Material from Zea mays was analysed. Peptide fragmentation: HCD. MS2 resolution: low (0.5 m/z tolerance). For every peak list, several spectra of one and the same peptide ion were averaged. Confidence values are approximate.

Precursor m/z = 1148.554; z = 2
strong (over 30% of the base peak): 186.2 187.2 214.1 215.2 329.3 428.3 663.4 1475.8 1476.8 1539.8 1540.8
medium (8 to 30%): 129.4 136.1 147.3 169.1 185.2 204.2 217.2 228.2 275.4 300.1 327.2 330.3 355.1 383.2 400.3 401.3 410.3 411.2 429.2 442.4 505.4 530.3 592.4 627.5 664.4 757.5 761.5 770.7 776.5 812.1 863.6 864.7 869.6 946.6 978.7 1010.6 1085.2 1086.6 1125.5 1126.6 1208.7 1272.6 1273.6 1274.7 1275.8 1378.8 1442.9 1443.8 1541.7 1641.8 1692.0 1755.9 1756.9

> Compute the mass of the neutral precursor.
The expression (m/z − 1.00728) × 2 evaluates to 2295.093 Da.

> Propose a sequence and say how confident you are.
TINVIDTPGLFDM[Oxidation]SIASDDAGK (prob. 99%)

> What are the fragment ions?
y1 at 147.3, y2-H2O at 186.2, y2 at 204.2, y3 at 275.4, b3 at 329.3, a4 at 400.3, b4-H2O at 410.3, b4 at 428.3, b4 13C at 429.2, y5 at 505.4, y6 at 592.4, y7 at 663.4, y7 13C at 664.4, b7 at 757.5, y15²⁺ at 770.7, y8 at 776.5, y16-H2O²⁺ at 812.1, y9 at 863.6, y9 13C at 864.7, y17-H2O²⁺ at 869.6, y10 at 1010.6, y11 at 1125.5, y12 at 1272.6, y12 13C at 1273.6, y14 at 1442.9, y15 at 1539.8, y15 13C at 1540.8, y17 at 1755.9, y17 13C at 1756.9

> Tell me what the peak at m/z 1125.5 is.
The peak at m/z 1125.5 comes from y11, that is, the last 11 residues (DMSIASDDAGK), charge 1+.

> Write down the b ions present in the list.
b3, b4 and b7.

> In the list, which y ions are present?
y1, y2, y3, y5, y6, y7, y8, y9, y10, y11, y12, y14, y15 and y17.